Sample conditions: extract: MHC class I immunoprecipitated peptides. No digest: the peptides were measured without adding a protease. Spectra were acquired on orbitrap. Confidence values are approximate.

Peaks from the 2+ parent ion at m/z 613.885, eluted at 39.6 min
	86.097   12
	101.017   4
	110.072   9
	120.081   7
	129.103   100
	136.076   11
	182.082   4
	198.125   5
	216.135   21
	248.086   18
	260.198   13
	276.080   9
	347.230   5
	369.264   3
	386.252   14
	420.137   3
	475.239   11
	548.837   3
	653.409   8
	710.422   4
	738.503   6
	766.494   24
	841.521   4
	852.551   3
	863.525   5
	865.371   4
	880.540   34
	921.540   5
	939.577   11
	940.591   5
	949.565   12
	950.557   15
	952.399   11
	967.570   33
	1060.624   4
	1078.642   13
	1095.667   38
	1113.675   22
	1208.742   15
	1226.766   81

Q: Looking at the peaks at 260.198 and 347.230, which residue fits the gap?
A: The distance between the peaks is 87.032, which fits the residue mass of serine (S), 87.032.

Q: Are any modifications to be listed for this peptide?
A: No modification to report.

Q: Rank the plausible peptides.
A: KTRPGLLNSKL
P(correct): 0.99
Lower-ranked matches: n/a

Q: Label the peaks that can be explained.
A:
1226.766 → parent
1095.667 → b10
880.540 → b8
967.570 → b9
766.494 → b7
386.252 → b3
1078.642 → b10-NH3
260.198 → y2
949.565 → b9-H2O
86.097 → immonium L/I
939.577 → a9
653.409 → b6
738.503 → a7
347.230 → y3
841.521 → y8

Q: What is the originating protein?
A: Lon protease homolog 2, peroxisomal (LONP2, Q86WA8), residues 842 to 852.

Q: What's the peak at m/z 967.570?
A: For m/z 967.570, the assignment is b9: the first 9 residues (KTRPGLLNS), charge 1+.

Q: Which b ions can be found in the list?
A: b3, b6, b7, b8, b9 and b10.

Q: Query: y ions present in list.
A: y2, y3 and y8.